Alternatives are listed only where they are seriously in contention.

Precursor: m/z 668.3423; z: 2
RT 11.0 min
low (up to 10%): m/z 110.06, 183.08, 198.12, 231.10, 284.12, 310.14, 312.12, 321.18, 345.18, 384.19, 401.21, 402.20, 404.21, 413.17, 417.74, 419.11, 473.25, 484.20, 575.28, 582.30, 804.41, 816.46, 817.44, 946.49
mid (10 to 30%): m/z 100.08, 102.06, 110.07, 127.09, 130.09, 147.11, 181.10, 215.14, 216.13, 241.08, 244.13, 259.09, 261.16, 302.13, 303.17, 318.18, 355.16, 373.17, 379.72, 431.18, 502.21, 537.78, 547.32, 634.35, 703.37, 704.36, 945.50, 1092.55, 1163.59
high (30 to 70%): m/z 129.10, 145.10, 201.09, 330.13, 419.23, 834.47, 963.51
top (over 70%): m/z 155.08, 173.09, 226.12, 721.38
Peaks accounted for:
102.06	imm. E
129.10	y1-H2O
130.09	y1-NH3
145.10	a2
147.11	y1
155.08	b2-H2O
173.09	b2
183.08	internal AE-H2O
201.09	internal AE
216.13	a3
226.12	b3-H2O
231.10	internal EE-CO
241.08	internal EE-H2O
244.13	b3
259.09	internal EE
261.16	y2
284.12	internal TAE-H2O
302.13	internal TAE
303.17	internal SSK
312.12	internal AEE-H2O
318.18	y3
330.13	internal AEE
345.18	a4
355.16	b4-H2O
373.17	b4
401.21	y4-H2O
402.20	y4-NH3
404.21	internal SSKT
417.74	y8^2
419.23	y4
431.18	internal TAEE
473.25	y9-H2O^2
484.20	b5-H2O
502.21	b5
537.78	y10-H2O^2
547.32	y5
582.30	y11^2
634.35	y6
703.37	y7-H2O
704.36	y7-NH3
721.38	y7
816.46	y8-H2O
817.44	y8-NH3
834.47	y8
945.50	y9-H2O
946.49	y9-NH3
963.51	y9
1092.55	y10
1163.59	y11
Peptide: ATAEEISSKTGNK (0.99)
Mods: none
Chemical formula: C54H94N16O23
Precursor mass error: +1.7 ppm
Cleavages seen: 11 of 12
Source protein: 2,4-dienoyl-CoA reductase [(3E)-enoyl-CoA-producing], mitochondrial (Decr1, Q9CQ62)

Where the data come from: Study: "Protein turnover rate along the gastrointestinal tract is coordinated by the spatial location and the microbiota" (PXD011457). Taxon: Mus musculus. Sample conditions: fraction: SAX fraction pH 11. Proteolysis: trypsin. Fragmentation: HCD.